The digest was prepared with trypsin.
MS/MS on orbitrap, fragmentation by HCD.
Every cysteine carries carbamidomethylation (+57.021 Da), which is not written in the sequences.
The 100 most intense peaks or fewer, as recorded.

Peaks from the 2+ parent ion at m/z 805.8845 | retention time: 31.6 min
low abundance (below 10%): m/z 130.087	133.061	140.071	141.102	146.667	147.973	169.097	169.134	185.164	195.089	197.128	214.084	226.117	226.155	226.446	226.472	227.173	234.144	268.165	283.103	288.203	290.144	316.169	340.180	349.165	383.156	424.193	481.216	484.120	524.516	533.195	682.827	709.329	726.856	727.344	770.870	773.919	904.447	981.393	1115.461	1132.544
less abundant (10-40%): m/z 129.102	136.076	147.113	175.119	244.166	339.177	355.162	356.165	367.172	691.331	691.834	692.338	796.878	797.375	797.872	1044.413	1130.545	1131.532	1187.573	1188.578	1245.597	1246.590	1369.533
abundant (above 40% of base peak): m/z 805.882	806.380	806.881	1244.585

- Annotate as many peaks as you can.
  175.119: y1
288.203: y2
339.177: a4
340.180: a4 13C
349.165: b4-H2O
367.172: b4
424.193: b5
481.216: b6
682.827: y12-NH3++
691.331: y12++
691.834: y12++ 13C
692.338: y12++ 13C2
726.856: y13++
796.878: precursor-H2O++
797.375: precursor-H2O++ 13C
797.872: precursor-H2O++ 13C2
805.882: precursor++
806.380: precursor++ 13C
806.881: precursor++ 13C2
904.447: y7
1130.545: y9
1187.573: y10
1188.578: y10 13C
1244.585: y11
1245.597: y11 13C
1246.590: y11 13C2

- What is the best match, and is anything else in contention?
  ASAHGGPENMIEELR - 99%

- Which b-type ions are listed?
  b4, b5 and b6.

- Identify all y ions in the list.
  y1, y2, y7, y9, y10, y11, y12 and y13.

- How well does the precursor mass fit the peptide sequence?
  Calculation gives m/z 805.8832, hence an error of +1.6 ppm.

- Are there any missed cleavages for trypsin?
  The peptide contains none.